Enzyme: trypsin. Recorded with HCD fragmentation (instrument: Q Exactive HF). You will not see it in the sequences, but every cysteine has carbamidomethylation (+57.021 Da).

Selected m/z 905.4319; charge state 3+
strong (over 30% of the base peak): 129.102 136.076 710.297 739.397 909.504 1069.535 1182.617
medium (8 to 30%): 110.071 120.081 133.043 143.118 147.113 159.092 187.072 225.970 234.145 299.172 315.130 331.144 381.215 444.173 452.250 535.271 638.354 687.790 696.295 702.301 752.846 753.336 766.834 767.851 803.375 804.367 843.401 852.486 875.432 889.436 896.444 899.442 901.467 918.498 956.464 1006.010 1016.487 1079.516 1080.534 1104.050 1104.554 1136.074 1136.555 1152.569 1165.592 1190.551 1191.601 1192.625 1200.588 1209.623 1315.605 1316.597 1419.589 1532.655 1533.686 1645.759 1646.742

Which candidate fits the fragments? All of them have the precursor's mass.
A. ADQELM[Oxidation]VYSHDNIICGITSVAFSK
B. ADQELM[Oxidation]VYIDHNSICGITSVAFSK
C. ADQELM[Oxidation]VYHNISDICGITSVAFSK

A fits best.

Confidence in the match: confident
What each peak is: [(1069.54, "y10"), (909.50, "y9"), (1182.62, "y11"), (739.40, "y7"), (136.08, "immonium Y"), (710.30, "b12++"), (129.10, "y1-H2O"), (120.08, "immonium F"), (1079.52, "y19++"), (1532.66, "b13"), (766.83, "b13++"), (315.13, "b3"), (1419.59, "b12"), (638.35, "y6"), (1136.07, "y20++"), (110.07, "immonium H"), (147.11, "y1"), (452.25, "y4"), (381.22, "y3"), (444.17, "b4"), (956.46, "y17++"), (187.07, "b2"), (899.44, "prec-H2O+++"), (234.15, "y2"), (1006.01, "y18++"), (535.27, "y10++"), (803.38, "b7"), (1200.59, "y21++"), (852.49, "y8"), (133.04, "immonium C(cam)"), (331.14, "int. ICG"), (1645.76, "b14"), (1165.59, "y11-NH3")]